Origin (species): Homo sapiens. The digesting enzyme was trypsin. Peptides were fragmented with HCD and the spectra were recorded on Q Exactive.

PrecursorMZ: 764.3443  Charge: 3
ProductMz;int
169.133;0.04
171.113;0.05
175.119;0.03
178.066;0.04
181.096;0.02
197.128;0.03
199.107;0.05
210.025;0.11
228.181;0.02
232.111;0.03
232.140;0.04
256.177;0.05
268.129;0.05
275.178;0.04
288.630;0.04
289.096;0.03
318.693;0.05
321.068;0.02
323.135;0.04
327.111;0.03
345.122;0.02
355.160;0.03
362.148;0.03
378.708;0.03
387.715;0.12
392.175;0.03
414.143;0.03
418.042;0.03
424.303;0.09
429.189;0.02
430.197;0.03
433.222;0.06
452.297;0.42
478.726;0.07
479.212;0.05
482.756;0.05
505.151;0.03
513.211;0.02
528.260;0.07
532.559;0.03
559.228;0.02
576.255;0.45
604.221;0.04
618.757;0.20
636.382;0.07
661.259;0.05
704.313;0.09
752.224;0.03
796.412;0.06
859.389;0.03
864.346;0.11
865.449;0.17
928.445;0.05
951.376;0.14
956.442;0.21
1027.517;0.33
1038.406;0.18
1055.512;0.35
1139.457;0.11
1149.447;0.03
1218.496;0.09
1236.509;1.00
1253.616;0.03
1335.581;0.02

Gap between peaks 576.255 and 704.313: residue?
A residue mass of 128.059, that of glutamine (Q), matches the observed gap of 128.058.

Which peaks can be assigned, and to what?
{"int. VP-CO": 169.133, "int. PT-CO": 171.113, "y1": 175.119, "int. PT-H2O": 181.096, "int. VP": 197.128, "int. PT": 199.107, "a2": 228.181, "y2": 232.140, "b2": 256.177, "b5++": 275.178, "y5++": 288.630, "int. C(cam)Q": 289.096, "b6++": 318.693, "int. C(cam)C(cam)": 321.068, "int. PSC(cam)-H2O": 327.111, "int. PSC(cam)": 345.122, "y3": 392.175, "a4": 424.303, "b4": 452.297, "b8++": 478.726, "int. PSC(cam)C(cam)": 505.151, "b9++": 528.260, "y5-NH3": 559.228, "y5": 576.255, "int. PSC(cam)C(cam)V": 604.221, "y11++": 618.757, "b6": 636.382, "int. PTSSC(cam)Q": 661.259, "y6": 704.313, "b7": 796.412, "y7": 864.346, "a8": 928.445, "y8": 951.376, "b8": 956.442, "a9": 1027.517, "y9": 1038.406, "b9": 1055.512, "y10": 1139.457, "y11-H2O": 1218.496, "y11": 1236.509, "b11": 1253.616, "y12": 1335.581}

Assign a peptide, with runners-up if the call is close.
RVPVPSC(cam)C(cam)VPTSSC(cam)QPSC(cam)GR (confidence 99%)

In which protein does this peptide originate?
Keratin-associated protein 10-12 (KRTAP10-12, P60413), residues 208 to 227.

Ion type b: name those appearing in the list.
b2, b4, b5, b6, b7, b8, b9 and b11.

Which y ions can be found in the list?
y1, y2, y3, y5, y6, y7, y8, y9, y10, y11 and y12.

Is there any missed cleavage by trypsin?
1 in total, after R1.